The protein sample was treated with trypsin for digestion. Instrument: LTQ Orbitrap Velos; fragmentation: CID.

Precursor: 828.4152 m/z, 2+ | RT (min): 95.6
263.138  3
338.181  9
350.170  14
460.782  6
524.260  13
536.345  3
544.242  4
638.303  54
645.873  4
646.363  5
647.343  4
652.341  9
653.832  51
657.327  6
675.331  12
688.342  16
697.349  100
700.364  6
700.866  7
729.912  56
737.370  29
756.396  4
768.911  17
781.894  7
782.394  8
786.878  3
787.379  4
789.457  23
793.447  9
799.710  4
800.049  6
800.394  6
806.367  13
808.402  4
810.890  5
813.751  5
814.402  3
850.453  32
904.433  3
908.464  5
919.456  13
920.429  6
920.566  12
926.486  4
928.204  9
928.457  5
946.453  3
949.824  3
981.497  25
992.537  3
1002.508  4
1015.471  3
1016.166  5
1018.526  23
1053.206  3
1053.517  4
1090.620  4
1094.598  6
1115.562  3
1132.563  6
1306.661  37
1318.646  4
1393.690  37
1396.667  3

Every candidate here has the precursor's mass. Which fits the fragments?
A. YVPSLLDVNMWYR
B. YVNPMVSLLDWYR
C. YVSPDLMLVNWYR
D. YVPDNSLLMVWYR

Choice C (YVSPDLMLVNWYR). Matched b and y ions by option: 7 for A, 7 for B, 18 for C and 7 for D.

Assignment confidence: 99%
Assignments:
263.138: b2
338.181: y2
350.170: b3
524.260: y3
544.242: b5-H2O
638.303: y4
647.343: a6
653.832: y10(2+)
657.327: b6-H2O
675.331: b6
688.342: y11-H2O(2+)
697.349: y11(2+)
737.370: y5
806.367: b7
850.453: y6
919.456: b8
981.497: y7
1018.526: b9
1132.563: b10
1306.661: y10
1318.646: b11
1393.690: y11